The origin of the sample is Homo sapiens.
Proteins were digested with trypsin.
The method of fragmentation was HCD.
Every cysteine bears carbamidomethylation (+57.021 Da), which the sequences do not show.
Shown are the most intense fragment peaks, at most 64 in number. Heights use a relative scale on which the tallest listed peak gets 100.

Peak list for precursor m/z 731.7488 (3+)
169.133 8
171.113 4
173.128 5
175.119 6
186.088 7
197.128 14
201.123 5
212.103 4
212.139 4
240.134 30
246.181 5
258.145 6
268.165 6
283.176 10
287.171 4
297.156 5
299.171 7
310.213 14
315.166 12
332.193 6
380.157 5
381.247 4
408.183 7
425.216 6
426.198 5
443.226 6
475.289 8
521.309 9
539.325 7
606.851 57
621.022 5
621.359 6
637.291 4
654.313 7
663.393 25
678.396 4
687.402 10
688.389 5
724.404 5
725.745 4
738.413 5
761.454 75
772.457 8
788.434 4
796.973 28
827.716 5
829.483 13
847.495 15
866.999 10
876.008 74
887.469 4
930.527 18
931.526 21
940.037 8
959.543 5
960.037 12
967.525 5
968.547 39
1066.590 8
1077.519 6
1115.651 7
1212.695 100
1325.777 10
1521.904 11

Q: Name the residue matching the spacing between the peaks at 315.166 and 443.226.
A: Gap 128.060: glutamine (Q), residue mass 128.059.

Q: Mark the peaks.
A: y2 = 246.181; y4 = 475.289; y7 = 772.457; y8 = 829.483; y9 = 930.527; y11 = 1115.651; y12 = 1212.695; y12^2 = 606.851; y13 = 1325.777; y13^2 = 663.393; y15 = 1521.904; y15^2 = 761.454; y16^2 = 796.973; y17^2 = 847.495; y18^2 = 876.008; y19^2 = 940.037; y20^2 = 968.547; b3 = 258.145; b4 = 315.166; b5 = 443.226; y18-18^2 = 866.999; y19-17^2 = 931.526; y20-18^2 = 959.543; y20-17^2 = 960.037; b3-18 = 240.134; b4-18 = 297.156; b5-18 = 425.216; b5-17 = 426.198; a4 = 287.171; p-18^3 = 725.745; int(PV-28) = 169.133; int(LG) = 171.113; int(SL-28) = 173.128; int(GQ) = 186.088; int(PV) = 197.128; int(SL) = 201.123; int(APV) = 268.165; int(PGK) = 283.176; int(LGQ) = 299.171; int(PVL) = 310.213; int(APVL) = 381.247

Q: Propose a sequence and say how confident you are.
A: GSLGQGTAPVLPGKTGPTVTQVK (confidence 0.99)

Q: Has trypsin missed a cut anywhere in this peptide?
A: 1, namely after K14.

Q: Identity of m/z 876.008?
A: That's y18^2 at m/z 876.008, in other words the last 18 residues (GTAPVLPGKTGPTVTQVK), charge 2+.